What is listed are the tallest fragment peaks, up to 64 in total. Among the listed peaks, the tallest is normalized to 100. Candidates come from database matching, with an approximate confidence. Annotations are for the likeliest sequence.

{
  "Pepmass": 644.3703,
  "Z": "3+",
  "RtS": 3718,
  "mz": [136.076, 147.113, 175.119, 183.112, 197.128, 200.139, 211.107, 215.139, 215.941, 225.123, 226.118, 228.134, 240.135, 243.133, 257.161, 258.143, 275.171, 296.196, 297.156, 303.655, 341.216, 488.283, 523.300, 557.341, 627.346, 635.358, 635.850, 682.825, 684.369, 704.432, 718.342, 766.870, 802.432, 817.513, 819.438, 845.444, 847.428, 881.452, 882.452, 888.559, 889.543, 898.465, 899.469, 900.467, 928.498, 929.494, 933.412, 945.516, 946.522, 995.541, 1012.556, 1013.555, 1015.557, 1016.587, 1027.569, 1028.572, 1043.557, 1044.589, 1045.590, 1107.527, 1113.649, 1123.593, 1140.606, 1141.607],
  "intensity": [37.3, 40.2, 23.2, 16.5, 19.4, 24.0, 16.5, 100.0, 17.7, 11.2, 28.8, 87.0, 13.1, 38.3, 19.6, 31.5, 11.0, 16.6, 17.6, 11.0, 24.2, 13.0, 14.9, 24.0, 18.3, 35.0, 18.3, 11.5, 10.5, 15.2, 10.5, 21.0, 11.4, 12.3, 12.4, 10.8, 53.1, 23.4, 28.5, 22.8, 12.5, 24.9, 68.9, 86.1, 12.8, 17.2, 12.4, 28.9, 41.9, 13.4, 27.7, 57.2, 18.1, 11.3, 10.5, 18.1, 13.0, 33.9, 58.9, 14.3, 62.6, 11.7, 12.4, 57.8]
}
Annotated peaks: 136.076: imm Y | 147.113: y1 | 200.139: a2 | 211.107: b2-NH3 | 228.134: b2 | 297.156: int PQA | 341.216: b3 | 557.341: y10^2+ | 704.432: y6 | 817.513: y7 | 888.559: y8 | 898.465: b8-NH3 | 1015.557: a9 | 1043.557: b9 | 1113.649: y10
Rank 1: INILYSNPQALTTVQKK (confidence 90%)
Precursor error: +0.2 ppm; Share of listed intensity explained: 26%; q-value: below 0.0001; Organism: Streptococcus mutans; Measured neutral mass: 1930.089 Da

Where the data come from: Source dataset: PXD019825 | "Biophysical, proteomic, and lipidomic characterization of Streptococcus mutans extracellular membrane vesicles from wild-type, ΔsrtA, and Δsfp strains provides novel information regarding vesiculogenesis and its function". The biological source of the sample is Streptococcus mutans serotype C. The protease here was trypsin. Instrument = Q Exactive HF.